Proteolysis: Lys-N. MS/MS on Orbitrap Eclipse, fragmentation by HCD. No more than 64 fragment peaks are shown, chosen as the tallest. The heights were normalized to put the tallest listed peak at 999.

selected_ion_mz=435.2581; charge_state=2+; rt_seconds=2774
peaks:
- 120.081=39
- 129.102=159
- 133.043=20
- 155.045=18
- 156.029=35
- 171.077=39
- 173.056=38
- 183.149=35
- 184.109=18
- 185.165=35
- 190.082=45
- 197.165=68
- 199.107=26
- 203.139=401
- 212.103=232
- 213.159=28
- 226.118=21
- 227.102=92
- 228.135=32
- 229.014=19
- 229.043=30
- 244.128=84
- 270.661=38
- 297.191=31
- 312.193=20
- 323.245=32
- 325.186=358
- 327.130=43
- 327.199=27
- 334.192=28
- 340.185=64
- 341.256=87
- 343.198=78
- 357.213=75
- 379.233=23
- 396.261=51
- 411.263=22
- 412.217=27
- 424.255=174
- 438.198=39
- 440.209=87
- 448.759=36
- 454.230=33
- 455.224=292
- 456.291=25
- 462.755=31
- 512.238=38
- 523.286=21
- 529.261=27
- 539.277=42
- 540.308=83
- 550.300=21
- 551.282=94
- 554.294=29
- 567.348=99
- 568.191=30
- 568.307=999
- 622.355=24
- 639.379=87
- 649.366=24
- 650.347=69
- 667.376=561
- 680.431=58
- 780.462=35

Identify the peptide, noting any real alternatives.
1. KDPNIVIA, probability 99%

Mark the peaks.
568.31 → b5
667.38 → b6
203.14 → y2
325.19 → b6-H2O^2
455.22 → b4
212.10 → internal PN
424.26 → internal PNIV
551.28 → b5-NH3
227.10 → b2-NH3
639.38 → a6
244.13 → b2
650.35 → b6-NH3
327.13 → internal DPN
438.20 → b4-NH3
185.17 → internal IV-CO
780.46 → b7
228.14 → internal NI
213.16 → internal IV
334.19 → b6^2
327.20 → internal NIV
649.37 → b6-H2O
226.12 → b2-H2O
550.30 → b5-H2O
184.11 → internal PN-CO
Probably co-isolated: KVIPELNG [z=2] - y2 190.08, b3 341.26, y5 529.26, b5 567.35, b6 680.43